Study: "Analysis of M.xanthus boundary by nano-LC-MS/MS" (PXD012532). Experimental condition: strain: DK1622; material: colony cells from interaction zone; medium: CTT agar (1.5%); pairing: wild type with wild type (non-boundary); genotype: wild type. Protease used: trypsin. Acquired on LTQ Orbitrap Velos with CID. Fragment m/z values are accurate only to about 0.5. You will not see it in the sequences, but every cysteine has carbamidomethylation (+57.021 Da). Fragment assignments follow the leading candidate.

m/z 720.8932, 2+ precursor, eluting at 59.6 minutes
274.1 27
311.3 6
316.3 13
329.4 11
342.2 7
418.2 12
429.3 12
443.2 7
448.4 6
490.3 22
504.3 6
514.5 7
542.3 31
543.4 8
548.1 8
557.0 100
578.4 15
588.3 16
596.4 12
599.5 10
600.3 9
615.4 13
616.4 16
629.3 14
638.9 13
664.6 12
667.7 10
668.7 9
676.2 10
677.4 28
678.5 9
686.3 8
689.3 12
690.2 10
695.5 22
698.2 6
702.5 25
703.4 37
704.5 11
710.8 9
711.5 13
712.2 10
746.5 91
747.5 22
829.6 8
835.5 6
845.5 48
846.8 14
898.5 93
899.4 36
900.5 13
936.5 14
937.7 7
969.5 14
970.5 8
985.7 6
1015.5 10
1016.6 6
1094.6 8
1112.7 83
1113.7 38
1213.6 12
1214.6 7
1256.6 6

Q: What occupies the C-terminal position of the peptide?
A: R = arginine.

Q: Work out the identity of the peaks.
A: 418.2 y(4), 588.3 y(6) +GI, 689.3 y(7) +T, 746.5 y(8) +G, 845.5 y(9) +V, 1015.5 y(11) +GL, 1112.7 y(12) +P, 557.0 y(12)(2+), 1256.6 y(14) +GS, 664.6 y(15)(2+) +A, 329.4 b(4), 596.4 b(7) +PGL, 695.5 b(8) +V, 311.3 b(4)-H2O, 578.4 b(7)-H2O, 677.4 b(8)-H2O, 835.5 b(10)-H2O, 1094.6 b(13) or y(12)-H2O, 678.5 b(8)-H2O M+1, 747.5 y(8) M+1, 1016.6 y(11) M+1, 1113.7 y(12) M+1

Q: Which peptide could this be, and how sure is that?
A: IAGSPGLVGTGIAGDR
Est. probability: 0.99

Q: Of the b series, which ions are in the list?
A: b4, b7 and b8.